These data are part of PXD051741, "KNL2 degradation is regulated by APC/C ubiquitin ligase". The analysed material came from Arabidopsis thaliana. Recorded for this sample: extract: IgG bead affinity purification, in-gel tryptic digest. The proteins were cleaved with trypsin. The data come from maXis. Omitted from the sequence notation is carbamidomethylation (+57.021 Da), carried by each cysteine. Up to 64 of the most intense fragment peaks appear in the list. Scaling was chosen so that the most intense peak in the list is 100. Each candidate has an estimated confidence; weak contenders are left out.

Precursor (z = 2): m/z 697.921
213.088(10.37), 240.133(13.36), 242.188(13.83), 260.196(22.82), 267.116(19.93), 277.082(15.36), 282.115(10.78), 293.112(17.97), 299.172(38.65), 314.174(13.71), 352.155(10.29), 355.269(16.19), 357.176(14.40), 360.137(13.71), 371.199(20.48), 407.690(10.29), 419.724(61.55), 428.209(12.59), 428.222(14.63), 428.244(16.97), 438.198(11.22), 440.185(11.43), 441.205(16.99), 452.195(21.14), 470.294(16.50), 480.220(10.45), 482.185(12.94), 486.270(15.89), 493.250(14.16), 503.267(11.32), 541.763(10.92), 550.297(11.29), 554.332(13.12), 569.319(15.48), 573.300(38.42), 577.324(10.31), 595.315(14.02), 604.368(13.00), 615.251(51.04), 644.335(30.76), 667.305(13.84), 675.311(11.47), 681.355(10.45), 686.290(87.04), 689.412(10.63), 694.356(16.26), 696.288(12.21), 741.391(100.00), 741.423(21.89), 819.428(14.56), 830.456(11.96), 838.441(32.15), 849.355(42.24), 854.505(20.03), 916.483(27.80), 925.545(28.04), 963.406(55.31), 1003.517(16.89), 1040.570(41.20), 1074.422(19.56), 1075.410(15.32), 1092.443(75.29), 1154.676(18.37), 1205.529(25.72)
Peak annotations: 242.188 -> b2, 260.196 -> y2, 355.269 -> b3, 470.294 -> b4, 503.267 -> b10-NH3^2+, 577.324 -> y11^2+, 604.368 -> y6, 689.412 -> parent-NH3^2+, 741.423 -> y7, 854.505 -> y8, 925.545 -> y9, 1040.570 -> y10
Possible sequences:
1) KIIDAIHSGSLLK: 98%
Mods: none
Chemical formula: C63H111N17O18
Monoisotopic mass: 1393.8293 Da
Share of listed intensity explained: 16%
Bond coverage: 7 of 12
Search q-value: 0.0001
Residues whose order the peaks leave open: K1-I2, S8-L11, L12-K13